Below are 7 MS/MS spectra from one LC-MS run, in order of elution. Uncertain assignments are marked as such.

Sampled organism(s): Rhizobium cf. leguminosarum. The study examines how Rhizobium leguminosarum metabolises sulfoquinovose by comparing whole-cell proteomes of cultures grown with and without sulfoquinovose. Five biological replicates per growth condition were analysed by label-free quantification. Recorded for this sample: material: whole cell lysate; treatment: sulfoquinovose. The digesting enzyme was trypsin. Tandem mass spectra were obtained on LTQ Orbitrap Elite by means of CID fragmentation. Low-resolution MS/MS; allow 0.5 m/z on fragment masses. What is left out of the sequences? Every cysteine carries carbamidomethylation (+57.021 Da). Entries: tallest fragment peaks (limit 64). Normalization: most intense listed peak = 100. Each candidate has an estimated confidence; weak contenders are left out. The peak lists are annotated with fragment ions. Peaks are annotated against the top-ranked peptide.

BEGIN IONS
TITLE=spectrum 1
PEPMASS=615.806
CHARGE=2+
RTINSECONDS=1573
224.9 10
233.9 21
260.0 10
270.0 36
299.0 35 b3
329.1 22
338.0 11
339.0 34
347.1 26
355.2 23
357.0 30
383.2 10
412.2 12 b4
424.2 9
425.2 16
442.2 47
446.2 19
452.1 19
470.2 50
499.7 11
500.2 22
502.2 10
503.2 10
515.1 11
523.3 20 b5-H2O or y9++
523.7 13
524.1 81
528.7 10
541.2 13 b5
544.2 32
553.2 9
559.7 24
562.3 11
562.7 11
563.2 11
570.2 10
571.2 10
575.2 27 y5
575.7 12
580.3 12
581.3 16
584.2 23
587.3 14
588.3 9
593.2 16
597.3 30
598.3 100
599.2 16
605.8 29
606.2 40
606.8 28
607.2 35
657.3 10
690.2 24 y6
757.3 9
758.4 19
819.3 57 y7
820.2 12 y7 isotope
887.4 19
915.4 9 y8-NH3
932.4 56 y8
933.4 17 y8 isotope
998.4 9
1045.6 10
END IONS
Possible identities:
* NALLEDNGQTR 80%
* another sequence or form 20%
Precursor neutral mass: 1229.597 Da

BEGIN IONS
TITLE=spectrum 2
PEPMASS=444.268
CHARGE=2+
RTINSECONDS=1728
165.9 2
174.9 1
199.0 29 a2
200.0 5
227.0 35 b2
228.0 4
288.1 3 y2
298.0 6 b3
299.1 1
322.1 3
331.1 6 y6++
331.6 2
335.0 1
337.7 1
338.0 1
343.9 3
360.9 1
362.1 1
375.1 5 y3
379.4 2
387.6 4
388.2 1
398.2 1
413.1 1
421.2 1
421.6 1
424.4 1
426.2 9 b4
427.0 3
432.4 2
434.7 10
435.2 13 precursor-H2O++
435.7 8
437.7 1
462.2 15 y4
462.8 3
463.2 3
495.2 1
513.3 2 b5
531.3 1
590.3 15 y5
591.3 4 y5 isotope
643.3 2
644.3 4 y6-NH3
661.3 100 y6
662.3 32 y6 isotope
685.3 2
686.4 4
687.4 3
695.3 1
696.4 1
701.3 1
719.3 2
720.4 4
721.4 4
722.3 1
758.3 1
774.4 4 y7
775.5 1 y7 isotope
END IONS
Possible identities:
* LLAQSSLR 98%
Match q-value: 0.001
Precursor neutral mass: 886.521 Da

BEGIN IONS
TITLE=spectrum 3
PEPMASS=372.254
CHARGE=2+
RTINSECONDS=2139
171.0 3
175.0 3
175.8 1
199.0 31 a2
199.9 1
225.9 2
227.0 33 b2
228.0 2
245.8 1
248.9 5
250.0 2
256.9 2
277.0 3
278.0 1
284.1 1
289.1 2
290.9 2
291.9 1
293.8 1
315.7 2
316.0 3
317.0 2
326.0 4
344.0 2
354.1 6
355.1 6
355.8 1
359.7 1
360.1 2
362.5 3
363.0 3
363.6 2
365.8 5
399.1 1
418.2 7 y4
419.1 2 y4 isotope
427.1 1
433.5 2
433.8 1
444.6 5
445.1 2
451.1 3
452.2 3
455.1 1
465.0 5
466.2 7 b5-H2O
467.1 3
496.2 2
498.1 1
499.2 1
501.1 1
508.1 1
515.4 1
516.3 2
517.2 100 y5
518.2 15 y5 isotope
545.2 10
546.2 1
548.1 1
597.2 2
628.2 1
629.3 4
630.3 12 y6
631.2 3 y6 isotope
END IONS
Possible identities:
* ILVTGIK 70%
* another sequence or form 30%
Precursor neutral mass: 742.493 Da

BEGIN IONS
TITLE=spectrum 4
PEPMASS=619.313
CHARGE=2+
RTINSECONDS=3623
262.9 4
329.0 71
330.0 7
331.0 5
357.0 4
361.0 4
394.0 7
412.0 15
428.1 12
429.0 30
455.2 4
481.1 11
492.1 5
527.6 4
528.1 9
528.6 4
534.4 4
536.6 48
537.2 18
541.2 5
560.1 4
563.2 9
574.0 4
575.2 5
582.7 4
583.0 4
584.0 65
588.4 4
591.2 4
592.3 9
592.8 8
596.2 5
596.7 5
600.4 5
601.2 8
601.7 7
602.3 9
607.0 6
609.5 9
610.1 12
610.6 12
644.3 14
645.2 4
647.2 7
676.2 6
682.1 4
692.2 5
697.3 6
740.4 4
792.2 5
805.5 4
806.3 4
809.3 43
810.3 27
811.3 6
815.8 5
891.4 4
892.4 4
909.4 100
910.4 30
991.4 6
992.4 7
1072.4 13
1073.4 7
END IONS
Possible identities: unassigned
Precursor neutral mass: 1236.611 Da

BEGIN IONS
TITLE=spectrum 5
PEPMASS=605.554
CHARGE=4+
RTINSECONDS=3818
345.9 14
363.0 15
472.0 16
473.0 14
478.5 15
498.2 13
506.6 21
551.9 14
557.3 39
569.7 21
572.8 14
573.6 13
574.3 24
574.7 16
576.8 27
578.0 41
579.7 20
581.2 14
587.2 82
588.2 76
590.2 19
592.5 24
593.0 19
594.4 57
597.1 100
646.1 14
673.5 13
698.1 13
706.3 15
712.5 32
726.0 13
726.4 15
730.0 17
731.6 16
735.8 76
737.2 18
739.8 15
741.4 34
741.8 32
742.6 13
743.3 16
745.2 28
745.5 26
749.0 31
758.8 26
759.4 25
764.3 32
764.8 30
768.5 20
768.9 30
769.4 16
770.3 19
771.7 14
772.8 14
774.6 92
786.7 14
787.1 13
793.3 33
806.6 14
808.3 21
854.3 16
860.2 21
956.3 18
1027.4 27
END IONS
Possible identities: unidentified
Precursor neutral mass: 2418.187 Da

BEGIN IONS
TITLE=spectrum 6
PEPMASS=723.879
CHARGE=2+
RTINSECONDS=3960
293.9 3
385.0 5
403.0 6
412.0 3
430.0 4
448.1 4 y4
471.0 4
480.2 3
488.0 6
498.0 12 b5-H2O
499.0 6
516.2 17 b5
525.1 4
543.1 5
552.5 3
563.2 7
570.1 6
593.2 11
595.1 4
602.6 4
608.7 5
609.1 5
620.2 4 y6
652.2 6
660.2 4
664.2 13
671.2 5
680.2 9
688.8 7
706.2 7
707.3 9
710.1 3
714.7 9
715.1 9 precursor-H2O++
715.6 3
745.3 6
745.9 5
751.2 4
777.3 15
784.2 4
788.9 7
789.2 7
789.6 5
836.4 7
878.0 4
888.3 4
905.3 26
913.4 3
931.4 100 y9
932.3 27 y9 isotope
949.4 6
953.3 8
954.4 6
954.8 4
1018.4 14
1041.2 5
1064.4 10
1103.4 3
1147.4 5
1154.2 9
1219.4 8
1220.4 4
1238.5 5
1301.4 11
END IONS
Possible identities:
* LSDSLPLTDGAVMK 40%
* another sequence or form 60%
Precursor neutral mass: 1445.743 Da

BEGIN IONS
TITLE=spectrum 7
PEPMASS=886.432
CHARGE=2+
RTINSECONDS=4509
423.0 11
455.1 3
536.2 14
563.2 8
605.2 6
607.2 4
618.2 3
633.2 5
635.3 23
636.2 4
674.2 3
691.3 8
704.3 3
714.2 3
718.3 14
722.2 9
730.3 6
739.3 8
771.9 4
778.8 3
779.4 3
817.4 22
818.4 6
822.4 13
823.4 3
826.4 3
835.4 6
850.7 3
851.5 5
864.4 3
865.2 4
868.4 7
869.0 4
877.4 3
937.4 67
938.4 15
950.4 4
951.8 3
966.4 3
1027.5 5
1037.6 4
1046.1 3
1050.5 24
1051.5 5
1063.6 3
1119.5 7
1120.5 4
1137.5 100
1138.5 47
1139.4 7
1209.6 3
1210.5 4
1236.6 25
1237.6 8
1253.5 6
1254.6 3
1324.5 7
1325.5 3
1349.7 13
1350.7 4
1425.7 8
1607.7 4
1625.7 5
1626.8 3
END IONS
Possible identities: unidentified
Precursor neutral mass: 1770.849 Da